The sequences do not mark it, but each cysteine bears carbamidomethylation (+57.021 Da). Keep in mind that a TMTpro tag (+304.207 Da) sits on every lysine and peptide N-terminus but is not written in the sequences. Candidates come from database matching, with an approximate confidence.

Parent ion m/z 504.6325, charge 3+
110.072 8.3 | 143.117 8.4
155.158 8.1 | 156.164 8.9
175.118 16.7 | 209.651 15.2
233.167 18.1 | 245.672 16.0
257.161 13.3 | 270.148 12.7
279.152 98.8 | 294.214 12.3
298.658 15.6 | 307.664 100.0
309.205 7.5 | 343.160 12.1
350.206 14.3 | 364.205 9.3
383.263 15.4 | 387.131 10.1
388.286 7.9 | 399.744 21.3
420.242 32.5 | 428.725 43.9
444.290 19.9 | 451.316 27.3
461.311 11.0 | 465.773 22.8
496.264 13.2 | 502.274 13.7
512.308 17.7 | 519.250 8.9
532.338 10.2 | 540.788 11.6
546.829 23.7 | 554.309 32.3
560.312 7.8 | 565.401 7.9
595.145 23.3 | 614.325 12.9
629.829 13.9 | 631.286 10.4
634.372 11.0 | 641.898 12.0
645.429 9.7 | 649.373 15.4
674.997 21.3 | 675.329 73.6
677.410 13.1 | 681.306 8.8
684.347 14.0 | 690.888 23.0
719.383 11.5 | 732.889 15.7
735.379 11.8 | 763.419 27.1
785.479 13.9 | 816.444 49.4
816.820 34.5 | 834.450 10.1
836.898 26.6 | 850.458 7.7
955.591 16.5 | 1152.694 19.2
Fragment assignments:
m/z 110.072: H immonium
m/z 175.118: y1
m/z 257.161: y2-NH3
m/z 270.148: b2-H2O^2+
m/z 279.152: b2^2+
m/z 298.658: b3-H2O^2+
m/z 307.664: b3^2+
m/z 364.205: b4^2+
m/z 383.263: internal-VLGL
m/z 420.242: b1
m/z 428.725: b5^2+
m/z 444.290: y4
m/z 546.829: y10^2+
m/z 554.309: b8-H2O^2+
m/z 614.325: b3
m/z 785.479: y7
m/z 955.591: y9
Possible sequences:
1. DHGLEVLGLVR | 0.99
Formula: C61[13C]7H115N17[15N]2O19
Theoretical neutral mass: 1510.8792 Da
Precursor error: -2.3 ppm
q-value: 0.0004
Order not shown by the fragments: V6-L7, G8-V10

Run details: Organism of origin: Homo sapiens. Conditions of this sample: run type: fraction series; material: spinal cord tissue; extract: high-pH reversed-phase peptide fraction; fraction: 86. Digested with trypsin. The peptide ions were fragmented by HCD; the mass spectrometer was Orbitrap Astral.